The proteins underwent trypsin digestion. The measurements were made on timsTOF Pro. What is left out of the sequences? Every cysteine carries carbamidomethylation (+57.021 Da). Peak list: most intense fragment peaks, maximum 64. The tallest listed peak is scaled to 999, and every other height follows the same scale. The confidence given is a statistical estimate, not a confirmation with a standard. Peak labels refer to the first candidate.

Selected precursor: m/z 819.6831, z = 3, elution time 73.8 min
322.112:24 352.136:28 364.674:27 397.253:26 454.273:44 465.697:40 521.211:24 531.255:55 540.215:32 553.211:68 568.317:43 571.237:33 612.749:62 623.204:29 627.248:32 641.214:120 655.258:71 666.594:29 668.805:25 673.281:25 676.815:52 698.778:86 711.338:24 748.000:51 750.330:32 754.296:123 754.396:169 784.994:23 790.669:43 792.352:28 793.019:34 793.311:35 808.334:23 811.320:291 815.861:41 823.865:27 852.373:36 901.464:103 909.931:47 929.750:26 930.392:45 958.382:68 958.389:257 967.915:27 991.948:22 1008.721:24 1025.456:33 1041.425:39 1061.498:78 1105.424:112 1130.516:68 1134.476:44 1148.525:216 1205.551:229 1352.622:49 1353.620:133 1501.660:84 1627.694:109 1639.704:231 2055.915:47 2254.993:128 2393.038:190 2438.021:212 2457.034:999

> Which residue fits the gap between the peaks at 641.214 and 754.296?
The interval measures 113.082 and matches leucine or isoleucine (L/I), residue mass 113.084.

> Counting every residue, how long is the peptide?
The peptide has 21 residues.

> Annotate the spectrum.
397.253  y3 +HIK
454.273  y4 +G
568.317  y5 +N
754.396  y6 +W
901.464  y7 +F
1061.498  y8 +C
531.255  y8++
1148.525  y9 +S
1205.551  y10 +G
1352.622  y11 +F
676.815  y11++
750.330  y12++ +M(ox)
823.865  y13++ +F
852.373  y14++ +G
2254.993  y19
790.669  y20+++ +D
641.214  b6
754.296  b7 +I
811.320  b8 +G
958.389  b9 +F
1105.424  b10 +M(ox)
553.211  b10++
655.258  b12++ +FG
698.778  b13++ +S
1130.516  y9-H2O
322.112  b3-H2O
623.204  b6-H2O
793.311  b8-H2O
1041.425  b10-CH4SO
930.392  a9
2457.034  p

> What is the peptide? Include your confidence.
SDHADDIGFM(ox)FGSCFWNGHIK (99%)